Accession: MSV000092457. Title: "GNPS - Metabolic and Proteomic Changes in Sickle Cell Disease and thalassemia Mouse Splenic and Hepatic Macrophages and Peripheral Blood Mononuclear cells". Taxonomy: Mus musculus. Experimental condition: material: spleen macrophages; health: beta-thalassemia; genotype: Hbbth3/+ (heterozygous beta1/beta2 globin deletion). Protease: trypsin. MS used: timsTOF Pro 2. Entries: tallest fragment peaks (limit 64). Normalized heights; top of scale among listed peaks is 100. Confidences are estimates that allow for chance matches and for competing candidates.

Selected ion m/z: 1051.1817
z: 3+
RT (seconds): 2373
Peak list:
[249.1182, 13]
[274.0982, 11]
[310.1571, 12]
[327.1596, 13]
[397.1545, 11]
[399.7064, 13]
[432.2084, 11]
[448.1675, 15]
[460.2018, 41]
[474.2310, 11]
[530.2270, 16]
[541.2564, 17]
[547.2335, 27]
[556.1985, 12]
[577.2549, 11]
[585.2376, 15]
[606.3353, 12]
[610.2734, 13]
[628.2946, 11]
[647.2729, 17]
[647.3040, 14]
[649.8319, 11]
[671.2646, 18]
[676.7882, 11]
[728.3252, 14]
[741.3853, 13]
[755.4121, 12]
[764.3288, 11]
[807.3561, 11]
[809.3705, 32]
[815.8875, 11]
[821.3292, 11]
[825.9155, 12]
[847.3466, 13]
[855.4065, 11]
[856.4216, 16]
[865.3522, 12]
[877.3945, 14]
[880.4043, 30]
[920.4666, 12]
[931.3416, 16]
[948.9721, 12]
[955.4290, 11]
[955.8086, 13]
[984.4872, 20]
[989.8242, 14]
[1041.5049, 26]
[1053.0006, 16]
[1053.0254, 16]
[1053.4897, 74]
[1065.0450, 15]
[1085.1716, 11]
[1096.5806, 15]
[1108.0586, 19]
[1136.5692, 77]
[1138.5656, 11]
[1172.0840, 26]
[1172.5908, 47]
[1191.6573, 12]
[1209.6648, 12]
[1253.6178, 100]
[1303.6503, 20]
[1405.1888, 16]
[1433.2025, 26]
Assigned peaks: y8++ = 399.7064; y11 +IGQ = 1096.5806; y12 +L = 1209.6648; y20++ = 1108.0586; y21++ +G = 1136.5692; y22++ +A = 1172.0840; y23++ +Y = 1253.6178; b5 = 460.2018; b6 +S = 547.2335; b8 +VY = 809.3705; b9 +A = 880.4043; y12-H2O = 1191.6573; b7-H2O = 628.2946; a5 = 432.2084; y22++ 13C = 1172.5908
Putative IDs:
#1 VSTGDSVYAGSNNEVYLWLIGQHGEASLGK | 90%
Chemical formula: C139H211N37O47; Calculated mass: 3150.5258 Da; Backbone bonds with an ion: 9 of 29; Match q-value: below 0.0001; Measured neutral mass: 3150.523 Da